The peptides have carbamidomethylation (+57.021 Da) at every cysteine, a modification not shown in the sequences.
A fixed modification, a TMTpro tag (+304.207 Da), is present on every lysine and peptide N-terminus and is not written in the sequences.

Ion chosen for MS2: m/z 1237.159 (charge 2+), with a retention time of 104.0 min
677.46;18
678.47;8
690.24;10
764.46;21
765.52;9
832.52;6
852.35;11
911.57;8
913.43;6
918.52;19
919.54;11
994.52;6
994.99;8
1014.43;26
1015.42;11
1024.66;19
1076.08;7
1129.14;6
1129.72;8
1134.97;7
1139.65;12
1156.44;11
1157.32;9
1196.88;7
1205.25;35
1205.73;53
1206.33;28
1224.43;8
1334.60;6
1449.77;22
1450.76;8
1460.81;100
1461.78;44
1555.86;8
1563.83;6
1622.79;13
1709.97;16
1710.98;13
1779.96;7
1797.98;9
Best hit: EQLQDM[Oxidation]GLVDLFSPEK
Match confidence: 0.90
Not ruled out: none found
Molecular formula: C97[13C]14H179N21[15N]4O35S | Calculated monoisotopic mass: 2472.3067 Da | Intensity explained: 32% | Cleavages seen: 6 of 15
Ion assignments:
677.46;18 [y3]
678.47;8 [y3 iso1]
690.24;10 [?]
764.46;21 [y4]
765.52;9 [y4 iso1]
832.52;6 [?]
852.35;11 [?]
911.57;8 [y5]
913.43;6 [?]
918.52;19 [b5]
919.54;11 [b5 iso1]
994.52;6 [?]
994.99;8 [?]
1014.43;26 [?]
1015.42;11 [?]
1024.66;19 [y6]
1076.08;7 [?]
1129.14;6 [?]
1129.72;8 [?]
1134.97;7 [?]
1139.65;12 [y7]
1156.44;11 [?]
1157.32;9 [?]
1196.88;7 [?]
1205.25;35 [?]
1205.73;53 [?]
1206.33;28 [?]
1224.43;8 [?]
1334.60;6 [b9]
1449.77;22 [b10]
1450.76;8 [b10 iso1]
1460.81;100 [?]
1461.78;44 [?]
1555.86;8 [y11]
1563.83;6 [?]
1622.79;13 [?]
1709.97;16 [b12]
1710.98;13 [b12 iso1]
1779.96;7 [b13-17]
1797.98;9 [?]

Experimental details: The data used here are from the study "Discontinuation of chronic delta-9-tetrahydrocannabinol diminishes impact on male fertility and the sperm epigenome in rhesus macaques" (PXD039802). The specimen is from Macaca mulatta. Experimental condition: run type: fraction series; material: seminal fluid; mixed conditions: pre-THC, moderate THC, heavy THC and post-discontinuation samples plus pooled reference. Cleaved with trypsin. Instrument used: Orbitrap Fusion. Fragments were measured at unit resolution, so match them within 0.5 m/z.